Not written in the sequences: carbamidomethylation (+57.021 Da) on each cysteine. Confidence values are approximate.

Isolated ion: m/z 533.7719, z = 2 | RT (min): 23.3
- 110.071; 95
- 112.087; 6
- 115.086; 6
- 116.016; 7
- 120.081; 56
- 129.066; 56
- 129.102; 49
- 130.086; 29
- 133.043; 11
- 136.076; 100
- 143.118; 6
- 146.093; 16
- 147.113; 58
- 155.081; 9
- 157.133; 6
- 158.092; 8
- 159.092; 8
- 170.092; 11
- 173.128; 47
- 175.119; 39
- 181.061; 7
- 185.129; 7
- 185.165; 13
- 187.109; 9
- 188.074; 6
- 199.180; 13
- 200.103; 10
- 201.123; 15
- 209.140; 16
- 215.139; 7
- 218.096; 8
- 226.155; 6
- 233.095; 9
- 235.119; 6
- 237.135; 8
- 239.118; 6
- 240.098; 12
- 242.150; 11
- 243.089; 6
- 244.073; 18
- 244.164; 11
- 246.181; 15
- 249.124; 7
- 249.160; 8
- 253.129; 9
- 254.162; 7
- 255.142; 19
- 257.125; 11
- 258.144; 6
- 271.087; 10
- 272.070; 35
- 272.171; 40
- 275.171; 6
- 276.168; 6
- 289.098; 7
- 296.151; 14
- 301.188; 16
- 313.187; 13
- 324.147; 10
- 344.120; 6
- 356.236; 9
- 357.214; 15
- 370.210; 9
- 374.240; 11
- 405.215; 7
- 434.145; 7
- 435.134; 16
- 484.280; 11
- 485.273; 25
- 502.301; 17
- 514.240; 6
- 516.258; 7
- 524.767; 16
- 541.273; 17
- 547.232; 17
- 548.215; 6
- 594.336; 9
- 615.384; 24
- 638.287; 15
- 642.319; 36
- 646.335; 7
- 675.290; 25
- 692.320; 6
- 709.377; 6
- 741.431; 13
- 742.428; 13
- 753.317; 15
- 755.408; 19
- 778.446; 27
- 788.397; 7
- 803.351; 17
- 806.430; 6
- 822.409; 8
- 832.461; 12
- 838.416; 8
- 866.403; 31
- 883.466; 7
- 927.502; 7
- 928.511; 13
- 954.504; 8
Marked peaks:
mz,ion
147.113,y1 +K
246.181,y2 +V
374.240,y3 +Q
502.301,y4 +Q
615.384,y5 +L
778.446,y6 +Y
289.098,b2 +QC
129.102,y1-18
130.086,y1-17
357.214,y3-17
485.273,y4-17
271.087,b2-18
272.070,b2-17
434.145,b3-18
435.134,b3-17
547.232,b4-18
548.215,b4-17
675.290,b5-18
803.351,b6-18
524.767,parent-18^2+
370.210,LQQ internal
405.215,YLQ internal
133.043,C(cam) immonium
136.076,Y immonium
Top hit: QCYLQQVK
Reliability: very high
Elemental formula: C46H75N13O14S; Theoretical neutral mass: 1065.5277 Da; Protein match: E3 ubiquitin-protein ligase RNF213 (RNF213, Q63HN8); Organism: Homo sapiens; Measured neutral mass: 1065.529 Da; Order not shown by the fragments: Q1-C2

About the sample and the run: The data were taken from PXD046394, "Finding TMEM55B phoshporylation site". The sample was prepared from Homo sapiens. Sample details: strain: U2OS; material: cells; genotype: TMEM55B wild type-GFP expression (adenovirus); extract: GFP pull-down, gel band, chymotrypsin digest. Instrument: Orbitrap Fusion Lumos (fragmentation by HCD).